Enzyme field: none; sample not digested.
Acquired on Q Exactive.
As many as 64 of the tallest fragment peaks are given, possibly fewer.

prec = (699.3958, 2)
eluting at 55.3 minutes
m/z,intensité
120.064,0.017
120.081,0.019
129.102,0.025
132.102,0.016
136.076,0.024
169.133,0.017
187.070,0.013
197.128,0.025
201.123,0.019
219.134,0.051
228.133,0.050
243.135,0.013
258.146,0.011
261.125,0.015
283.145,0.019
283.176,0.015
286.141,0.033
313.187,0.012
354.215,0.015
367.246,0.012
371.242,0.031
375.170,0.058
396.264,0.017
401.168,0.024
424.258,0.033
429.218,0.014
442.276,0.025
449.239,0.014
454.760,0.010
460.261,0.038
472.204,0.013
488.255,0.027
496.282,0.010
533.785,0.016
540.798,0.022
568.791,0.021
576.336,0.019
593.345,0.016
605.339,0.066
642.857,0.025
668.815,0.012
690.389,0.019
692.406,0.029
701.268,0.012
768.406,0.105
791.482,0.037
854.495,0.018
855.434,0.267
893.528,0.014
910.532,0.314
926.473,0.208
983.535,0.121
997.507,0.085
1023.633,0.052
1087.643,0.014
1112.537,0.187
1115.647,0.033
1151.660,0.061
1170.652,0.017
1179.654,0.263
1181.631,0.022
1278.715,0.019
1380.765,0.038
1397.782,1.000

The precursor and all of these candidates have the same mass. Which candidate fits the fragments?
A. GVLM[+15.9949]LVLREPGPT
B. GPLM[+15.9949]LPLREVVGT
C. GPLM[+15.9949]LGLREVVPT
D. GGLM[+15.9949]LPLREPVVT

Candidate D.

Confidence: confident
Fragment matches: y1+ (120.064); y2-H2O+ (201.123); y2+ (219.134); b3+ (228.133); int(PLR) (367.246); b4+ (375.170); b5-CH4SO+ (424.258); a5+ (460.261); b5+ (488.255); b10++ (540.798); p-H2O++ (690.389); int(PLREPV) (692.406); b8+ (854.495); y8+ (910.532); b9+ (983.535); y9+ (1023.633); a11+ (1151.660); y10+ (1170.652); b11+ (1179.654); b12+ (1278.715); p+ (1397.782)